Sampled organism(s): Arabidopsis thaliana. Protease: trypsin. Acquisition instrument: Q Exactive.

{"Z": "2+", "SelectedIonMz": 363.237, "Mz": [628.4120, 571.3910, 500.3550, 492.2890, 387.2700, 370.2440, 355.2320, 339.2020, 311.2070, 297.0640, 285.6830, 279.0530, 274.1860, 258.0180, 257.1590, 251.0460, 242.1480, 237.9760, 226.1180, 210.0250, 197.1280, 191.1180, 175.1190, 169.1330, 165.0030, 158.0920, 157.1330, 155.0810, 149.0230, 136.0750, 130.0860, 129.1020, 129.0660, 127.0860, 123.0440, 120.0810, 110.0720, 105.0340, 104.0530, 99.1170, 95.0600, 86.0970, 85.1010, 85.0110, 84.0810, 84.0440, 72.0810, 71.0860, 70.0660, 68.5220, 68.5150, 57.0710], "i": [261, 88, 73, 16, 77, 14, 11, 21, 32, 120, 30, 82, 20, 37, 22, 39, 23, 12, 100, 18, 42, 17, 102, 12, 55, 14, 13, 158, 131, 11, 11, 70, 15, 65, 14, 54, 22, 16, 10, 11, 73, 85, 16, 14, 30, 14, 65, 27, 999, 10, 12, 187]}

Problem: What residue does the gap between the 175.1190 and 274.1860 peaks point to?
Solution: Taking the difference yields 99.0670, in agreement with valine (V), residue mass 99.0684.

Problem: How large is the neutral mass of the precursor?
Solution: A neutral mass of 724.459 Da follows from (m/z − 1.00728) × 2.

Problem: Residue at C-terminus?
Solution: Arginine, symbol R.

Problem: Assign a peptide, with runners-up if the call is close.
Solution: PGAIIVR
Match probability: 0.99

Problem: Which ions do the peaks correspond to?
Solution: 70.0660: imm P | 628.4120: y6 | 155.0810: b2 | 175.1190: y1 | 226.1180: b3 | 571.3910: y5 | 86.0970: imm L/I | 387.2700: y3 | 500.3550: y4 | 72.0810: imm V | 127.0860: a2 | 311.2070: a4 | 242.1480: internal-GAI | 257.1590: y2-NH3 | 339.2020: b4 | 274.1860: y2 | 129.0660: internal-GA | 370.2440: y3-NH3 | 158.0920: y1-NH3 | 355.2320: internal-GAII

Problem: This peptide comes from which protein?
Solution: Large ribosomal subunit protein bL27c (RPL27, Q9FLN4), residues 90 to 96 (other genes whose proteins hold it: 5).

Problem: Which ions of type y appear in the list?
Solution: y1, y2, y3, y4, y5 and y6.

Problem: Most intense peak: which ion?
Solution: The m/z 70.0660 peak is imm P, meaning the immonium ion of proline.